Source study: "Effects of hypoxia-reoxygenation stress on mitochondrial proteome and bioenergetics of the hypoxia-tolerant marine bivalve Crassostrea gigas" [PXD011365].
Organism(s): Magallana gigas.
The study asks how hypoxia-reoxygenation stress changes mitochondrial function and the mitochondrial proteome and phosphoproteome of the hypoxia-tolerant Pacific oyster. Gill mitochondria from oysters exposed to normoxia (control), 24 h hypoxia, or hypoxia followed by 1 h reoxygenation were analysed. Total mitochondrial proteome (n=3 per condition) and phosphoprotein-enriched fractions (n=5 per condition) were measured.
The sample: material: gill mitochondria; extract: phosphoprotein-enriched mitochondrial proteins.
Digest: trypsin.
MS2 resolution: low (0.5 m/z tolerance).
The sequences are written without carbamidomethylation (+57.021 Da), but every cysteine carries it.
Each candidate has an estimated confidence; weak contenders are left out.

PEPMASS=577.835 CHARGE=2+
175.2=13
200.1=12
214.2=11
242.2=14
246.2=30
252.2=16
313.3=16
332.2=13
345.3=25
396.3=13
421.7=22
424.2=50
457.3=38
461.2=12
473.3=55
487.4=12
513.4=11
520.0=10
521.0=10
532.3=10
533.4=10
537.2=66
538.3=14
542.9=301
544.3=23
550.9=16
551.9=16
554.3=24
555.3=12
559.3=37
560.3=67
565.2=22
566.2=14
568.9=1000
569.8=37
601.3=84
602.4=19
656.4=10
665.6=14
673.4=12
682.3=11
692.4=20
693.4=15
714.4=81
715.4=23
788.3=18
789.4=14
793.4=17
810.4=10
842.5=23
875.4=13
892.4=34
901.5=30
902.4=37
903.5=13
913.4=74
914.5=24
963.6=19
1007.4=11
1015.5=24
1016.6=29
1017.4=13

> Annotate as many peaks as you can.
y(2) +AR 246.2 | y(3) +V 345.3 | y(4) +Q 473.3 | y(5) +Q 601.3 | y(6) +L 714.4 | y(7) +Q 842.5 | y(7)^2+ 421.7 | y(8) +A 913.4 | y(8)^2+ 457.3 | b(5) 554.3 | b(4)-NH3 424.2 | b(5)-NH3 537.2 | b(8)-NH3 892.4 | precursor-H2O^2+ 568.9 | b(5)-NH3 isotope 538.3 | b(5) isotope 555.3 | y(5) isotope 602.4 | y(6) isotope 715.4 | y(8) isotope 914.5

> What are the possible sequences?
QIAQLQQVAR
Confidence: 99%
Next best: -

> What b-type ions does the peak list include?
b5.

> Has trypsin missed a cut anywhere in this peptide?
No missed sites.